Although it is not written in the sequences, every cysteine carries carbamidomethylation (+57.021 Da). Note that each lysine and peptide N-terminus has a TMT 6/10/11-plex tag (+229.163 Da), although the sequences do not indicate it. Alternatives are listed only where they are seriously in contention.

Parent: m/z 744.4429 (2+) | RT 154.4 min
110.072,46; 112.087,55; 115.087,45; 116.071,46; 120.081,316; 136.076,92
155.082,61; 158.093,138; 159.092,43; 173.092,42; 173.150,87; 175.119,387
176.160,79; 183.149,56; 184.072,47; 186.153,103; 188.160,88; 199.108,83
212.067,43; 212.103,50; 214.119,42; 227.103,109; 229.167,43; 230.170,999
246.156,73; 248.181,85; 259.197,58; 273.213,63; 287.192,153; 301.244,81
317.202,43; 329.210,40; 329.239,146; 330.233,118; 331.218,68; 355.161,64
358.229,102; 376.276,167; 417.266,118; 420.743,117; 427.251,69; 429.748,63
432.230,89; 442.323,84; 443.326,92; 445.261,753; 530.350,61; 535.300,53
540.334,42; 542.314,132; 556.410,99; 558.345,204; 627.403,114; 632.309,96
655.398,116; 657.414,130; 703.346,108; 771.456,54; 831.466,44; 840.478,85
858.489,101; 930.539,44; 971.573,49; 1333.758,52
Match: GASIVNSIVATAR (high, 99%)
Precursor error: +2.8 ppm; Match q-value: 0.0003; Order not fixed by the main ion series: V9-T11
Interpreted peaks:
110.072,46 <?>; 112.087,55 <immonium R-NH3>; 115.087,45 <?>; 116.071,46 <?>; 120.081,316 <?>; 136.076,92 <?>
155.082,61 <?>; 158.093,138 <y1-NH3>; 159.092,43 <?>; 173.092,42 <?>; 173.150,87 <?>; 175.119,387 <y1>
176.160,79 <?>; 183.149,56 <?>; 184.072,47 <?>; 186.153,103 <?>; 188.160,88 <?>; 199.108,83 <?>
212.067,43 <?>; 212.103,50 <?>; 214.119,42 <?>; 227.103,109 <?>; 229.167,43 <?>; 230.170,999 <tag ion>
246.156,73 <y2>; 248.181,85 <?>; 259.197,58 <a1>; 273.213,63 <?>; 287.192,153 <b1>; 301.244,81 <?>
317.202,43 <?>; 329.210,40 <?>; 329.239,146 <?>; 330.233,118 <a2>; 331.218,68 <?>; 355.161,64 <?>
358.229,102 <b2>; 376.276,167 <?>; 417.266,118 <a3>; 420.743,117 <?>; 427.251,69 <b3-H2O>; 429.748,63 <?>
432.230,89 <?>; 442.323,84 <?>; 443.326,92 <?>; 445.261,753 <b3>; 530.350,61 <a4>; 535.300,53 <?>
540.334,42 <b4-H2O>; 542.314,132 <?>; 556.410,99 <?>; 558.345,204 <b4>; 627.403,114 <?>; 632.309,96 <?>
655.398,116 <?>; 657.414,130 <b5>; 703.346,108 <?>; 771.456,54 <b6>; 831.466,44 <y8>; 840.478,85 <b7-H2O>
858.489,101 <b7>; 930.539,44 <y9>; 971.573,49 <b8>; 1333.758,52 <?>

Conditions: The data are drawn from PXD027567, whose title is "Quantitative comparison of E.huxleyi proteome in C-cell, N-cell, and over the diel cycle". Organism(s): Emiliania huxleyi. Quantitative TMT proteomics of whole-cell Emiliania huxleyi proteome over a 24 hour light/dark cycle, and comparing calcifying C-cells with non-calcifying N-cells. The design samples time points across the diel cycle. The peptides come from proteins digested with trypsin. The instrument in this experiment was Q Exactive HF; ions were fragmented by HCD.